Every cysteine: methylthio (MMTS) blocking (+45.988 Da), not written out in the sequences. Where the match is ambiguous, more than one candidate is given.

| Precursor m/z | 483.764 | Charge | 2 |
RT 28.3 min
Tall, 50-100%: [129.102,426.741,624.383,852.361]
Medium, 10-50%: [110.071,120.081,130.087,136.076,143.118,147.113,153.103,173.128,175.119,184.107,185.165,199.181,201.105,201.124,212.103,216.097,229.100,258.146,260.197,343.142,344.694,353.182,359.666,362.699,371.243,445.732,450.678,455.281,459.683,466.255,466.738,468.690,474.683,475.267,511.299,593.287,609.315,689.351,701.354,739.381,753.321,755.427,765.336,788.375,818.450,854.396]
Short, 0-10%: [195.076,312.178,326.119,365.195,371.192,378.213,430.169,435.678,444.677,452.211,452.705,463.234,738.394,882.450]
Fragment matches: immonium H at 110.071, y1-H2O at 129.102, y1-NH3 at 130.087, y1 at 147.113, a2 at 184.107, b2-NH3 at 195.076, b2 at 212.103, y2 at 260.197, b3-NH3 at 326.119, b3 at 343.142, internal-LNH at 365.195, y6++ at 378.213, y7++ at 426.741, y4 at 511.299, internal-PMLNH at 593.287, y5 at 624.383, y6-NH3 at 738.394, y6 at 755.427
Sequences that fit:
  NPMLNHLK [99%]
Modified residues: none
Molecular formula: C42H71N13O11S
Calculated monoisotopic mass: 965.5117 Da
Bond coverage: 6 of 7
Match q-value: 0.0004
Measured neutral mass: 965.513 Da
Order taken from the database: N5-H6

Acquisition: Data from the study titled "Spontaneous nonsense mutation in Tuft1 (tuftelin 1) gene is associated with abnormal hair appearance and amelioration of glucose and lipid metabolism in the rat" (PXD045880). The material is from Rattus norvegicus. Enzyme: trypsin. The spectra come from Orbitrap Exploris 480, and fragmentation was by HCD.